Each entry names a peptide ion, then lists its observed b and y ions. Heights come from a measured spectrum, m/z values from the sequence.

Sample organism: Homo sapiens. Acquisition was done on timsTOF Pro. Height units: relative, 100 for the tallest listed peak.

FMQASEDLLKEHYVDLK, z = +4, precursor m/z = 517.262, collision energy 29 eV
260.1969 60 y2+
279.1162 73 b2+
375.2238 96 y3+
452.2322 73 y7++
474.2922 30 y4+
478.2119 27 b4+
516.2797 64 y8++
572.8217 61 y9++
629.3637 58 y10++
637.3555 12 y5+
686.8772 100 y11++
774.4145 70 y6+
809.3134 77 b7+
830.4330 59 y14++
894.4623 32 y15++
903.4570 48 y7+

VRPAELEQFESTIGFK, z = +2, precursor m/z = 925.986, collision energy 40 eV
294.1812 100 y2+
351.2027 16 y3+
464.2867 51 y4+
553.3093 43 b5+
565.3344 87 y5+
652.3665 41 y6+
666.3933 16 b6+
781.4091 17 y7+
795.4359 14 b7+
923.4945 19 b8+
928.4775 59 y8+
1070.5629 61 b9+
1199.6055 39 b10+

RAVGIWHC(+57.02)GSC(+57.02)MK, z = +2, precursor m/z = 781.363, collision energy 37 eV
278.1533 77 y2+
327.2139 22 b3+
384.2354 38 b4+
438.1839 38 y3+
497.3195 89 b5+
525.2159 29 y4+
582.2374 82 y5+
683.3987 100 b6+
742.2681 52 y6+
820.4576 71 b7+
879.3270 11 y7+
980.4883 26 b8+
1037.5098 89 b9+
1065.4062 63 y8+
1124.5419 46 b10+

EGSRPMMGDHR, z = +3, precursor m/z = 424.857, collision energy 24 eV
274.1034 86 b3+
312.1779 100 y2+
422.1837 86 y7++
484.2263 61 y4+
527.2573 61 b5+
543.7502 55 y9++
572.2609 71 y10++
615.2668 22 y5+
789.3382 43 b7+

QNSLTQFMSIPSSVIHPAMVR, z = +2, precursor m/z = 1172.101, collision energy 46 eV
443.2249 66 b4+
544.2725 48 b5+
573.3177 100 y5+
672.3311 43 b6+
710.3766 62 y6+
819.3995 75 b7+
922.5291 16 y8+
950.4400 59 b8+
1009.5612 46 y9+
1150.5562 16 b10+
1193.6460 25 y11+
1633.8254 16 b15+

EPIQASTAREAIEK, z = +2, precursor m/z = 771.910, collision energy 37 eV
227.1026 91 b2+
340.1867 100 b3+
626.3144 58 b6+
745.4203 86 y6+
954.5003 35 b9+
1203.6328 44 y11+
1316.7168 31 y12+

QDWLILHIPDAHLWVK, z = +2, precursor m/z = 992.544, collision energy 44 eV
246.1812 38 y2+
430.1721 33 b3+
432.2605 100 y3+
543.2562 18 b4+
545.3446 48 y4+
656.3402 23 b5+
753.4406 39 y6+
769.4243 19 b6+
868.4676 26 y7+
906.4832 35 b7+
965.5203 27 y8+
1019.5673 32 b8+
1231.6470 18 b10+
1441.8314 8 y12+

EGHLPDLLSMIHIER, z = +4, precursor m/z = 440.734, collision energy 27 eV
277.6559 87 y4++
304.1616 55 y2+
324.1302 99 b3+
334.1979 64 y5++
399.7182 28 y6++
417.2456 57 y3+
437.2143 64 b4+
438.2347 8 b8++
443.2342 45 y7++
499.7762 31 y8++
554.3045 100 y4+
556.3182 16 y9++
649.2940 36 b6+
667.3886 92 y5+
762.3781 6 b7+
798.4291 6 y6+
885.4611 66 y7+
998.5452 18 y8+

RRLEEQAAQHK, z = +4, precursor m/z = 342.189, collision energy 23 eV
213.6504 28 b3++
278.1717 29 b4++
284.1717 23 y2+
313.2095 16 b2+
342.6930 100 b5++
406.7223 63 b6++
412.2303 16 y3+
426.2935 10 b3+
442.2408 17 b7++
477.7594 3 b8++
483.2674 33 y4+
541.7887 20 b9++
554.3045 9 y5+
555.3362 13 b4+
684.3787 20 b5+
811.4057 7 y7+
812.4373 3 b6+
954.5115 6 b8+

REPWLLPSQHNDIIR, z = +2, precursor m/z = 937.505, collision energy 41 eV
286.1510 96 b2+
401.2871 100 y3+
516.3140 64 y4+
569.2831 65 b4+
630.3569 49 y5+
682.3671 27 b5+
767.4158 45 y6+
795.4512 39 b6+
1079.5592 22 y9+
1107.5946 13 b9+
1473.7234 53 b12+

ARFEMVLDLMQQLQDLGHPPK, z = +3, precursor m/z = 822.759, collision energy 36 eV
244.1656 100 y2+
341.2183 56 y3+
424.2284 74 b7++
478.2773 85 y4+
504.2565 17 b4+
535.2987 18 y5+
538.2839 42 b9++
603.8041 80 b10++
635.2970 33 b5+
648.3828 53 y6+
734.3654 30 b6+
847.4495 42 b7+
891.4683 36 y8+
962.4764 32 b8+
1004.5524 36 y9+
1063.5297 67 b18++

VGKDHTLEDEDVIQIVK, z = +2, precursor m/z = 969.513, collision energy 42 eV
246.1812 56 y2+
400.2191 14 b4+
487.3239 100 y4+
537.2780 69 b5+
600.4079 62 y5+
638.3256 69 b6+
699.4763 62 y6+
751.4097 64 b7+
814.5033 96 y7+
943.5459 87 y8+
995.4792 13 b9+
1058.5729 31 y9+
1300.6995 68 y11+
1338.6172 59 b12+
1451.7013 40 b13+

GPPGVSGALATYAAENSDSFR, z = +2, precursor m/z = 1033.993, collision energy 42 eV
409.2194 88 y3+
495.2562 100 b6+
524.2463 73 y4+
725.3213 19 y6+
925.4010 19 y8+
996.4381 69 y9+
1260.5491 21 y11+
1444.6703 100 y13+

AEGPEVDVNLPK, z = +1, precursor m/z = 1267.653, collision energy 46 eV
471.2926 70 y4+
484.2038 89 b5+
570.3610 62 y5+
583.2722 52 b6+
685.3879 84 y6+
698.2991 16 b7+
784.4564 100 y7+
797.3676 67 b8+
911.4105 34 b9+
1010.5517 73 y9+
1024.4945 34 b10+
1067.5731 16 y10+